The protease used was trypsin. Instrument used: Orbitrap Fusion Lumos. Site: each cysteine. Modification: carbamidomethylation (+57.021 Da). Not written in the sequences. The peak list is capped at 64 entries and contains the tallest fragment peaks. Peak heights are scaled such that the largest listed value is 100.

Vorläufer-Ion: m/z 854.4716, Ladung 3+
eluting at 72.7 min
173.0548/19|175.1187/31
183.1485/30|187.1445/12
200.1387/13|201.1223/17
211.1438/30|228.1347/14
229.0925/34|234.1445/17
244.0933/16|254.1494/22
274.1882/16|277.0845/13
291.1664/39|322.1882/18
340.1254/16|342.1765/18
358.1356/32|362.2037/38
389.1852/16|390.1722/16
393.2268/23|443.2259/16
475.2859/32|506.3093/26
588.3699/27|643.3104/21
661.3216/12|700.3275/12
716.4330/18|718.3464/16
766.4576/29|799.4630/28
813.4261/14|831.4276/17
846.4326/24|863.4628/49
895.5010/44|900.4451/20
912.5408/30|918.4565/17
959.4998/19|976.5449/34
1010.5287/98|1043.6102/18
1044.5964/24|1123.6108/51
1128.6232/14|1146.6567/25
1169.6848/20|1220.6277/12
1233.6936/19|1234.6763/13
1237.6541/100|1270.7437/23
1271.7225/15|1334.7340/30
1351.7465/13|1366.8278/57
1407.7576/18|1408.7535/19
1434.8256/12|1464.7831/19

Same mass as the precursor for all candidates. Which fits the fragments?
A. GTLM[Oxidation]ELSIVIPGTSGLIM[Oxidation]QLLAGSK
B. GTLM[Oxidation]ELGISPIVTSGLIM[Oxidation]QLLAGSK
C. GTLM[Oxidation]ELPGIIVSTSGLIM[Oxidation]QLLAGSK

Candidate B: GTLM[Oxidation]ELGISPIVTSGLIM[Oxidation]QLLAGSK.

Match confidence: 99%
Labelled peaks: 234.1445 y2, 254.1494 b3-H2O, 291.1664 y3, 362.2037 y4, 389.1852 int(IM[Oxidation]Q), 390.1722 int(LM[Oxidation]E), 475.2859 y5, 588.3699 y6, 643.3104 b6-H2O, 661.3216 b6, 700.3275 b7-H2O, 716.4330 y7, 718.3464 b7, 799.4630 y8-CH4SO, 813.4261 b8-H2O, 831.4276 b8, 846.4326 y8-NH3, 863.4628 y8, 900.4451 b9-H2O, 918.4565 b9, 976.5449 y9, 1146.6567 y11, 1169.6848 y12-CH4SO, 1233.6936 y12, 1270.7437 y13-CH4SO, 1334.7340 y13, 1351.7465 b14-CH4SO